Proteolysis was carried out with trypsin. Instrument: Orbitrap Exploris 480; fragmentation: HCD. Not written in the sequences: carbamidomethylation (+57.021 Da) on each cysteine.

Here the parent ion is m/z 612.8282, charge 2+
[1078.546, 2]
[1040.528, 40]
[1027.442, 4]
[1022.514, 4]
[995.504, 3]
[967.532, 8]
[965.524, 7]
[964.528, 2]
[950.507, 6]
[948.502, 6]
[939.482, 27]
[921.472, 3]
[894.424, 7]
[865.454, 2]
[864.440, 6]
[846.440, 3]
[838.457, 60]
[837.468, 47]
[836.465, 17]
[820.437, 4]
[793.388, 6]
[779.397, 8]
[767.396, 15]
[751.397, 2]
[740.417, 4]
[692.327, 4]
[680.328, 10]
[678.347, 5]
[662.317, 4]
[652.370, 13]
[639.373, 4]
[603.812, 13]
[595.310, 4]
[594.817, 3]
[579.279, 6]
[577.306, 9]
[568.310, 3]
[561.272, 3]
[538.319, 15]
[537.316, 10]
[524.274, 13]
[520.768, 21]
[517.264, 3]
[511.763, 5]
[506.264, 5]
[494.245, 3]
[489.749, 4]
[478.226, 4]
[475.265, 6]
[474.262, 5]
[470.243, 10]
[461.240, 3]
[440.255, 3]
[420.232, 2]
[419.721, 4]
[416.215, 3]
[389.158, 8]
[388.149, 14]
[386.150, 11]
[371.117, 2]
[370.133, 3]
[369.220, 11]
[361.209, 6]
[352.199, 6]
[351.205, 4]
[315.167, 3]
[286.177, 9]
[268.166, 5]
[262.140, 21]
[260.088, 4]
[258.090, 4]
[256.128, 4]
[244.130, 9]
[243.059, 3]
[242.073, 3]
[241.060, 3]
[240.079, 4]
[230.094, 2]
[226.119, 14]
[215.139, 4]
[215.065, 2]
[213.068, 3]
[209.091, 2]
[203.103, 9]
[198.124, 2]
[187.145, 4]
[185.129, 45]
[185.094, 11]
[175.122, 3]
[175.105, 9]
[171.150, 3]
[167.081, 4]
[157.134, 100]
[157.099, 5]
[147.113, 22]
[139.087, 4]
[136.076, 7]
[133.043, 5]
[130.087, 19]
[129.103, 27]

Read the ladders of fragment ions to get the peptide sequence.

The precursor at m/z 612.8282 with charge 2+ has a neutral mass of 1223.642 Da.

The y ions, taken from the C-terminus, build up from water plus a proton (19.018):
y1 147.113: +128.095 = K
y2 262.140: +115.027 = D
y3 361.209: +99.069 = V
y4 524.274: +163.065 = Y
y5 652.370: +128.096 = K
y6 767.396: +115.026 = D
y8 939.482: +172.086 = possibly A + T (order not shown)
y9 1040.528: +101.046 = T
Spacing between the final y ion and MH+: 184.12 = possibly A + L/I (order not shown)

b series from the N-terminal end, starting value H+ (1.007):
b2 185.129: +184.122 = possibly A + L/I (order not shown)
b3 286.177: +101.048 = T
b? 1078.546: +792.369 = a gap of unknown composition
Mass difference, last b ion to MH+ minus H2O: 128.09 = K

That gives {184.122}T{172.086}DKYVDK; these steps do not settle the rest.

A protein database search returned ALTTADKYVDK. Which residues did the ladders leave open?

AL weighs 184.121, for the gap of 184.122.
TA weighs 172.085, for the gap of 172.086.
Calculated mass 1223.640 Da; observed 1223.642 Da.

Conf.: high, 99%
Marked peaks: 147.113 = y1, 262.140 = y2, 361.209 = y3, 524.274 = y4, 652.370 = y5, 767.396 = y6, 419.721 = y7²⁺, 939.482 = y8, 470.243 = y8²⁺, 1040.528 = y9, 520.768 = y9²⁺, 577.306 = y10²⁺, 185.129 = b2, 286.177 = b3, 1078.546 = b10, 129.103 = y1-H2O, 130.087 = y1-NH3, 244.130 = y2-H2O, 506.264 = y4-H2O, 921.472 = y8-H2O, 461.240 = y8-H2O²⁺, 1022.514 = y9-H2O, 511.763 = y9-H2O²⁺, 568.310 = y10-H2O²⁺, 268.166 = b3-H2O, 440.255 = b5-H2O, 846.440 = b8-H2O, 157.134 = a2, 185.094 = internal TT-H2O, 187.145 = internal LT-CO, 203.103 = internal TT, 215.139 = internal LT, 315.167 = internal ADK, 416.215 = internal TADK, 136.076 = imm Y
Probably co-isolated: CPQPTTPAPPR (2+), giving 258.090 = b2, 386.150 = b3, 537.316 = y5, 836.465 = y8, 964.528 = y9